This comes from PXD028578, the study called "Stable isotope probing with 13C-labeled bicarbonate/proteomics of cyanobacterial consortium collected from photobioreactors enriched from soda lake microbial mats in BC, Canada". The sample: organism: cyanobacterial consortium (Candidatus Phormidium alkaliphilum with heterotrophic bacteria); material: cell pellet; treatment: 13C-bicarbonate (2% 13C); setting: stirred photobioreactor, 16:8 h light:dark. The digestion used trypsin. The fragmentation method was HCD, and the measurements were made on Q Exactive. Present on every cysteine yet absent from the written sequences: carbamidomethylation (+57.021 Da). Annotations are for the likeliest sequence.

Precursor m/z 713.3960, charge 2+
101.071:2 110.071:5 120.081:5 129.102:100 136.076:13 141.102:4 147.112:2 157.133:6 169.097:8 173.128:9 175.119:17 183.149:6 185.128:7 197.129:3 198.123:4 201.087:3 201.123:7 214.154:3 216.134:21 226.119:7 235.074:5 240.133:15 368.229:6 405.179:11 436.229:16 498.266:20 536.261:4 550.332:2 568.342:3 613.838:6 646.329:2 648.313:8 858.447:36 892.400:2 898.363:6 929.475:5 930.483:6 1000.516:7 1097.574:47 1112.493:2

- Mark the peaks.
  immonium F at 120.081 | a2 at 173.128 | y1 at 175.119 | b2 at 201.123 | int. PAA at 240.133 | int. KPAA at 368.229 | y4 at 436.229 | b6-H2O at 550.332 | b6 at 568.342 | y6 at 648.313 | y8 at 858.447 | y9 at 929.475 | y9 13C at 930.483 | y10 at 1000.516 | y11 at 1097.574

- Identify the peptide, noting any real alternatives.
  LSKPAAPIPDFGGR
Estimated confidence: 0.99

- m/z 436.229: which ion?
  The peak at m/z 436.229 is the ion y4, which here means the last 4 residues (FGGR), charge 1+.

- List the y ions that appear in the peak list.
  y1, y4, y6, y8, y9, y10 and y11.

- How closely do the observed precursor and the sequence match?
  The computed m/z is 713.3961; the error is therefore -0.1 ppm.

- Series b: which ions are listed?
  b2 and b6.